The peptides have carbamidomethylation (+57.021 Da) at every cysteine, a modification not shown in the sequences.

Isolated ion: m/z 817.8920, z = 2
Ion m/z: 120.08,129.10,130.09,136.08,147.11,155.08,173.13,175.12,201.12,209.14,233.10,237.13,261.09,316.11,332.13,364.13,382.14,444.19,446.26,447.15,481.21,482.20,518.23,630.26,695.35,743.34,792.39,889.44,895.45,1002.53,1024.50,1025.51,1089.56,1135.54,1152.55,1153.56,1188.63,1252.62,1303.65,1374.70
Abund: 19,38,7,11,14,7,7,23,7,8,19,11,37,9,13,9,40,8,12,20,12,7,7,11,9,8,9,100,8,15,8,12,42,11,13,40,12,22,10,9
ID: MEADVSLPSMQGELK, probability 99%
Mods: none
Chemical formula: C68H115N17O25S2
Theoretical neutral mass: 1633.7691 Da
Mass error: +0.2 ppm
Explained intensity: 58%
Backbone bonds with an ion: 9 of 14
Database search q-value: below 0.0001
Protein: AHNAK nucleoprotein 2 (AHNAK2, A0A5F7ZVU6)
Measured neutral mass: 1633.769 Da
Peak assignments: 889.44 (y8), 1089.56 (y10), 129.10 (y1-18), 261.09 (b2), 447.15 (b4), 233.10 (a2), 1002.53 (y9), 147.11 (y1), 332.13 (b3), 1188.63 (y11), 446.26 (y4), 630.26 (internal PSMQGE), 1303.65 (y12), 316.11 (internal EAD), 792.39 (y7), 1374.70 (y13), 444.19 (internal PSMQ), 173.13 (internal SL-28), 201.12 (internal SL), 130.09 (y1-17)

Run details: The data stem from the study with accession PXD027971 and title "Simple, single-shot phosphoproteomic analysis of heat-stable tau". Organisms in this study: Macaca mulatta and Rattus norvegicus. Conditions of this sample: material: dorsolateral prefrontal cortex; time: 19.5 years of age; age group: aged, low tau phosphorylation; extract: heat-stable fraction, total lysate (unenriched). enzyme=trypsin. Run on Q Exactive.